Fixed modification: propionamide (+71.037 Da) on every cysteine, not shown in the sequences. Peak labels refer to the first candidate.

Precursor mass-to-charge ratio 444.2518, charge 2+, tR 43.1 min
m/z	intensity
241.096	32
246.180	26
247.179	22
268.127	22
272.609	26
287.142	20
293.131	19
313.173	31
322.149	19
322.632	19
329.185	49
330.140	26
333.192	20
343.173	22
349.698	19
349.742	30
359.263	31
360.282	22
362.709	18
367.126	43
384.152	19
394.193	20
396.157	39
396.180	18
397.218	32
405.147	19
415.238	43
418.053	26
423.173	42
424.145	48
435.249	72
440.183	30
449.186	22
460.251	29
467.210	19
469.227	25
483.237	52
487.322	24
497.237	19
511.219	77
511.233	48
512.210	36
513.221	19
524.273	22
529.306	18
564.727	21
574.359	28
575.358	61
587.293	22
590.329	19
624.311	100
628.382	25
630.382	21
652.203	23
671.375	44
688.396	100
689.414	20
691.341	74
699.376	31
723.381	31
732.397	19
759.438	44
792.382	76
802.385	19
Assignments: 246.18 = y2 +VK, 359.26 = y3 +I, 487.32 = y5 +GA, 574.36 = y6 +S, 688.40 = y7 +N, 759.44 = y8 +A, 671.38 = y7-NH3, 384.15 = b4-NH3, 440.18 = b5-H2O, 511.22 = b6-H2O, 512.21 = b6-NH3, 624.31 = b7-H2O, 723.38 = b8-H2O, 435.25 = precursor-H2O(2+), 330.14 = int ANSG
Peptide candidates: {"QANSGAIVK": "99%"}
Mods: none | Precursor mass error: +2.0 ppm | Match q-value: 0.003 | Measured neutral mass: 886.489 Da | Order taken from the database: G5-A6, V8-K9

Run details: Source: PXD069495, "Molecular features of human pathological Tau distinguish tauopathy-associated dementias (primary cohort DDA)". The sample was taken from Homo sapiens. The sample: material: cerebral cortex; clinical group: Alzheimer disease; extract: sarkosyl-insoluble fraction. The enzyme used for digestion was trypsin. Tandem mass spectra were obtained on timsTOF Pro.